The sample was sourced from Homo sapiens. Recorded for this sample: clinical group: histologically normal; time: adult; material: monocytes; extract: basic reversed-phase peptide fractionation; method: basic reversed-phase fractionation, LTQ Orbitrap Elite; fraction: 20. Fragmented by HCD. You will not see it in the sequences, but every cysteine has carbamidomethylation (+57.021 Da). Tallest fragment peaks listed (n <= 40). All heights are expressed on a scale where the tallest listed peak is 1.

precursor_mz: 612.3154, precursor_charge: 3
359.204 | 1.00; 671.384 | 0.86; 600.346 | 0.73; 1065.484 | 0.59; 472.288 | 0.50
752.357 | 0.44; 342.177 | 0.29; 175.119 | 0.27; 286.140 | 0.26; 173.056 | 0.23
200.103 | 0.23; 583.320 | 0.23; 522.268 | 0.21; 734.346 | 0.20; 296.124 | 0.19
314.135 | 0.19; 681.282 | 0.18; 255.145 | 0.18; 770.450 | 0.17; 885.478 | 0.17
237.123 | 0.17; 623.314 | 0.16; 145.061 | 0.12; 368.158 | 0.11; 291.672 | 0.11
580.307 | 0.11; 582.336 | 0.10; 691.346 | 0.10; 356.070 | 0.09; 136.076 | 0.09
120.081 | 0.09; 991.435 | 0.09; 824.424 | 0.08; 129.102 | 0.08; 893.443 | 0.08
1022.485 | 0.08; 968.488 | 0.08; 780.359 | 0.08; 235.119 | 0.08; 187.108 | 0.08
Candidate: (carb)-ELVHTEPTDVAQLPSR
Assignment confidence: 99%
Alternative assignments: none close
Mods: carbamylation on the N-terminus; Chemical formula: C78H127N23O28; Monoisotopic mass: 1833.9221 Da; Protein match: Twinfilin-2 (TWF2, Q6IBS0); Stretches of unproven order: V3-H4, P7-T8, P14-S15
Peak labels:
145.061 a1
173.056 b1
175.119 y1
200.103 internal AQ
286.140 b2
291.672 y5-H2O++
296.124 internal PTD-H2O
314.135 internal PTD
342.177 y3-NH3
359.204 y3
368.158 internal HTE
472.288 y4
522.268 b4
582.336 y5-H2O
583.320 y5-NH3
600.346 y5
623.314 b5
671.384 y6
734.346 b6-H2O
752.357 b6
770.450 y7
885.478 y8
1065.484 b9